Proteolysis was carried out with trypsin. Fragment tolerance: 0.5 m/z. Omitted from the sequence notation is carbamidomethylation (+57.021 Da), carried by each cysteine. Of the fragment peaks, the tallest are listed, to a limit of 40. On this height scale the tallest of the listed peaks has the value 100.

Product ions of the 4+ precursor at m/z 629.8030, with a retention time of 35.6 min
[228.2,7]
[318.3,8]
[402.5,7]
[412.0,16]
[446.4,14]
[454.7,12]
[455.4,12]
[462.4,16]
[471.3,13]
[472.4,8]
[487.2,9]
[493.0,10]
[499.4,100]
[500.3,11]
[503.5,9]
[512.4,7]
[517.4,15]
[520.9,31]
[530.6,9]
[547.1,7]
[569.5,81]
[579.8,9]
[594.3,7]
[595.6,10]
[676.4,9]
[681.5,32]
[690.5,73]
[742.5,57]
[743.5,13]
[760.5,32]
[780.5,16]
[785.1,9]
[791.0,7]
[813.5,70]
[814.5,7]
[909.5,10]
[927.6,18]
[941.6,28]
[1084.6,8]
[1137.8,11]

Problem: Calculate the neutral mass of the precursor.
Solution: (m/z − 1.00728) × 4 = 2515.183 Da.

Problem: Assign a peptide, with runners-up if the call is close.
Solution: {"RGHNEADEPSGTQPLM[Oxidation]YQQITK": "secure"}

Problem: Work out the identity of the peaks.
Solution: y7 (927.6), y8++ +L (520.9), y9 +P (1137.8), y9++ (569.5), b5 (594.3), b8 +ADE (909.5), b8++ (455.4), b13++ (690.5), b14+++ +P (493.0), b16+++ +LM[Oxidation] (579.8), b21+++ (791.0), y4-H2O (471.3), b13-H2O++ (681.5), b17-H2O++ (941.6), y6 or b7 (780.5)

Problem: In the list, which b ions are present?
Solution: b5, b8, b13, b14, b16 and b21.

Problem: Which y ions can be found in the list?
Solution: y7, y8 and y9.

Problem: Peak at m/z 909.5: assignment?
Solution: For m/z 909.5, the assignment is b8: the first 8 residues (RGHNEADE), charge 1+.

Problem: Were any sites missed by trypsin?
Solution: 1, on the C-terminal side of R1.